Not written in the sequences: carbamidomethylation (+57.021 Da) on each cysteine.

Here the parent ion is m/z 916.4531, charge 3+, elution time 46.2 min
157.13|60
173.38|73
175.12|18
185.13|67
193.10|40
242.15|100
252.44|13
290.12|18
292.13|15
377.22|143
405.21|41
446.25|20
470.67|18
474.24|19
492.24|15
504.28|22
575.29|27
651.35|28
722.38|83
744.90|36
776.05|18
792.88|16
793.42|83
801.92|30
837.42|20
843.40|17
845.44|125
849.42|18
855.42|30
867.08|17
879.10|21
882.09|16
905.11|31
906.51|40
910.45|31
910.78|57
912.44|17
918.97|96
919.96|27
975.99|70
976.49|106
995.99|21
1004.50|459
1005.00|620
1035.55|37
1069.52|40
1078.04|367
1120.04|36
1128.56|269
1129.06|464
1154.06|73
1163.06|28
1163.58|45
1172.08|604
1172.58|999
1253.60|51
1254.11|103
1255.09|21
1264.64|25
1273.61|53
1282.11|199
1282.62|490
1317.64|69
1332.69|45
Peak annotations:
mz,ion
175.12,y1
504.28,y4
651.35,y5
722.38,y6
793.42,y7
906.51,y8
1035.55,y9
1332.69,y12
744.90,y13²⁺
801.92,y14²⁺
845.44,y15²⁺
918.97,y16²⁺
975.99,y17²⁺
1004.50,y18²⁺
1078.04,y19²⁺
1128.56,y20²⁺
1172.08,y21²⁺
1253.60,y22²⁺
1282.11,y23²⁺
1317.64,y24²⁺
185.13,b2
242.15,b3
405.21,b4
492.24,b5
995.99,y18-NH3²⁺
1069.52,y19-NH3²⁺
1120.04,y20-NH3²⁺
1163.06,y21-H2O²⁺
1273.61,y23-NH3²⁺
474.24,b5-H2O
575.29,b6-H2O
157.13,a2
377.22,a4
910.45,precursor-H2O³⁺
910.78,precursor-NH3³⁺
292.13,AGY internal
976.49,y17²⁺+i
1005.00,y18²⁺+i
1129.06,y20²⁺+i
1172.58,y21²⁺+i
1254.11,y22²⁺+i
1282.62,y23²⁺+i
Proposed sequence: LAGYSTFGNFSNRPAEELAAFLSER 0.99
Elemental formula: C123H183N33O39
Monoisotopic mass: 2746.3351 Da
Matched intensity: 91%
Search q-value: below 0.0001
Source protein: L-lysine--8-amino-7-oxononanoate transaminase (bioK2, A0A0D8FS89)
Residues: 67-91
Organism: Ferrimicrobium acidiphilum
Measured neutral mass: 2746.337 Da

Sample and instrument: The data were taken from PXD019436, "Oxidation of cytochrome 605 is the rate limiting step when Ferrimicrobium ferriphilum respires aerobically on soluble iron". Species of origin: Ferrimicrobium acidiphilum DSM 19497. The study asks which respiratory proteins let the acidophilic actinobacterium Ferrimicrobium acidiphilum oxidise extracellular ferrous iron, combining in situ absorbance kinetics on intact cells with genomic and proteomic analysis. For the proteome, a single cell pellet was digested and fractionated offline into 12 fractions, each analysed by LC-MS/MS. Sample conditions: strain: DSM 19497; material: cells. The sample was digested using trypsin. Instrument: Orbitrap Fusion; fragmentation: HCD.